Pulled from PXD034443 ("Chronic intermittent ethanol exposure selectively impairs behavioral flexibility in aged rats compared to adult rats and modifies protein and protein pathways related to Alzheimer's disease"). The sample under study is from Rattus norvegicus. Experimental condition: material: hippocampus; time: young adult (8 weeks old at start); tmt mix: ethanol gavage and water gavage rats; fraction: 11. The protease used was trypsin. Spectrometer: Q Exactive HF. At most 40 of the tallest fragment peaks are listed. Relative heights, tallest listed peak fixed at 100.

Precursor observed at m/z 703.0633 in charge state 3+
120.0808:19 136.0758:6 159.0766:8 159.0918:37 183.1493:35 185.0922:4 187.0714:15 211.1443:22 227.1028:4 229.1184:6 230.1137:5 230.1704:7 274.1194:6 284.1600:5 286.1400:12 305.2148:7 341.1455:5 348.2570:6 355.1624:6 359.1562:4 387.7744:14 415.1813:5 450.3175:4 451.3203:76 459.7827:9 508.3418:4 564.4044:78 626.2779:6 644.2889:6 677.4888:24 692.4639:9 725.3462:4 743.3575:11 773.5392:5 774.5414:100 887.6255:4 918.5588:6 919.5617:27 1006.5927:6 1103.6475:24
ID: DAVETQVGFSWLPLLK(tmtpro)
Conf.: confident, 99%
Monoisotopic mass: 2106.1686 Da | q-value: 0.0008 | Source protein: Dedicator of cytokinesis 9 (Dock9, F1LSM8) | Stretches of unproven order: D1-A2, T5-Q6, G8-W11
Identified fragments: {"120.0808": "imm(F)", "159.0766": "a(2)+", "159.0918": "imm(W)", "183.1493": "internal-LP-CO", "187.0714": "b(2)+", "211.1443": "internal-LP", "229.1184": "internal-VE", "230.1137": "internal-TQ", "274.1194": "internal-SW", "286.1400": "b(3)+", "305.2148": "cleaved tag", "341.1455": "internal-ETQ-H2O", "359.1562": "internal-ETQ", "387.7744": "y(4)++", "415.1813": "b(4)+", "451.3203": "y(1)+", "564.4044": "y(2)+", "626.2779": "b(6)-H2O+", "644.2889": "b(6)+", "677.4888": "y(3)+", "725.3462": "b(7)-H2O+", "743.3575": "b(7)+", "774.5414": "y(4)+", "887.6255": "y(5)+"}